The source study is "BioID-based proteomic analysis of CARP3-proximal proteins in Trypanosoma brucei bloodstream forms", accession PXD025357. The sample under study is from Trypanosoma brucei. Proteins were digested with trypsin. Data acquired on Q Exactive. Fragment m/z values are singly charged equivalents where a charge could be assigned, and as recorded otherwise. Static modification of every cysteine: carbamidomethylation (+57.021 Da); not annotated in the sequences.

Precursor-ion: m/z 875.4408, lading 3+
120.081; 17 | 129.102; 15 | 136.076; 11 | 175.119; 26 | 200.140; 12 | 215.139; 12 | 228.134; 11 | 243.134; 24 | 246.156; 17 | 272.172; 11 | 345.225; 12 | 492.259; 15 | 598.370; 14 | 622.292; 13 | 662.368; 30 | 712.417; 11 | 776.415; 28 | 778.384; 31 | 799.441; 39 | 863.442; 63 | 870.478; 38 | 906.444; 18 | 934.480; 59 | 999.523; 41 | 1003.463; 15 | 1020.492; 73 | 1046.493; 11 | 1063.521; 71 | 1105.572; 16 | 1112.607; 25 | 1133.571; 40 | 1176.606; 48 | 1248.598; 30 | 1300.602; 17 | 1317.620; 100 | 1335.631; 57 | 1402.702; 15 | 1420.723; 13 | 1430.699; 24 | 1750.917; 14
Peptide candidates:
* IENHQGVQNIDSIIEASNGIM[+15.9949]VAR 99%
PTMs: oxidation on M21
Bond coverage: 18 of 23
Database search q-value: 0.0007
Marked peaks:
ion	m/z
y1	175.119
internal VQ-CO	200.140
a2	215.139
internal VQ	228.134
b2	243.134
y2	246.156
y3	345.225
y4	492.259
y6-CH4SO	598.370
b5	622.292
y6	662.368
y7	776.415
b7	778.384
y8-CH4SO	799.441
y8	863.442
y9-CH4SO	870.478
b8	906.444
y9	934.480
y10-CH4SO	999.523
b9-NH3	1003.463
b9	1020.492
y10-NH3	1046.493
y10	1063.521
a10	1105.572
y11-CH4SO	1112.607
b10	1133.571
y11	1176.606
b11	1248.598
b12-H2O	1317.620
b12	1335.631
b13-H2O	1430.699